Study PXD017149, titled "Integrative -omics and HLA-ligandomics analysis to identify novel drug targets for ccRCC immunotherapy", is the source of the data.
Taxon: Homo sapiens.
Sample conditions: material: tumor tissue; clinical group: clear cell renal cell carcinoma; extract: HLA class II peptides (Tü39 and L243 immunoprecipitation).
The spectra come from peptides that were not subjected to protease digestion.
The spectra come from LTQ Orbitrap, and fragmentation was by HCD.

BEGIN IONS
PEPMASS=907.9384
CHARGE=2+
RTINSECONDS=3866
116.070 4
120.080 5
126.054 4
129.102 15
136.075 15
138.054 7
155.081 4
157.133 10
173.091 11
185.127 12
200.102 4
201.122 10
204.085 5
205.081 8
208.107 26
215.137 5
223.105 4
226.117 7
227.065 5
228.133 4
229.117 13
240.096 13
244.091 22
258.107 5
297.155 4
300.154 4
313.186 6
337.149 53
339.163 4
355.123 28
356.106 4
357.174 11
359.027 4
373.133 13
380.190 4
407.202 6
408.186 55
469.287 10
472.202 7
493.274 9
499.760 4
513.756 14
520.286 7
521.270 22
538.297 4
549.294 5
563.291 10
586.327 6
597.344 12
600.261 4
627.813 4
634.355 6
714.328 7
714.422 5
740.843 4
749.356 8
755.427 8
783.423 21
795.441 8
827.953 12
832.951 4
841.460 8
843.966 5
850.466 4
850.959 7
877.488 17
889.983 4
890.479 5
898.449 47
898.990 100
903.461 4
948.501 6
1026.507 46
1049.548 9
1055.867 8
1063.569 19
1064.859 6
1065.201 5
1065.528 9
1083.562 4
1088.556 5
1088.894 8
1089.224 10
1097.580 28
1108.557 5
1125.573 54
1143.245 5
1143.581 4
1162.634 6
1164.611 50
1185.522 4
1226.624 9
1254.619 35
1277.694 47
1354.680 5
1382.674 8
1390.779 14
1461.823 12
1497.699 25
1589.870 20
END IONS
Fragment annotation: 205.081 = y2 +AD, 185.127 = b2 +AL, 313.186 = b3 +Q, 469.287 = b4 +R, 597.344 = b5 +Q, 783.423 = b6 +W, 898.449 = b7 +D, 1026.507 = b8 +Q, 513.756 = b8²⁺, 1125.573 = b9 +V, 563.291 = b9²⁺, 1254.619 = b10 +E, 627.813 = b10²⁺, 1382.674 = b11 +Q, 1497.699 = b12 +D, 749.356 = b12²⁺, 300.154 = y3-H2O, 1108.557 = b9-NH3, 740.843 = b12-NH3²⁺, 157.133 = a2, 755.427 = a6, 1097.580 = a9, 1226.624 = a10, 1354.680 = a11, 339.163 = internal QVE-H2O, 355.123 = internal EQD-H2O, 357.174 = internal QVE, 373.133 = internal EQD, 472.202 = internal DQVE
Proposed sequence: ALQRQWDQVEQDLAD
Estimated confidence: confident
Precursor mass error: +1.5 ppm; Intensity explained: 36%; Protein match: N-acetylglucosamine-1-phosphotransferase subunit gamma (GNPTG, Q9UJJ9); Observed mass: 1813.862 Da
Another precursor seems to contribute: QPQAIITWYKRGGSLP (2+), giving 116.070 = y1, 226.117 = b2, 538.297 = b5, 586.327 = y6, 714.422 = y7, 877.488 = y8, 1063.569 = y9, 1164.611 = y10, 1277.694 = y11, 1390.779 = y12, 1461.823 = y13, 1589.870 = y14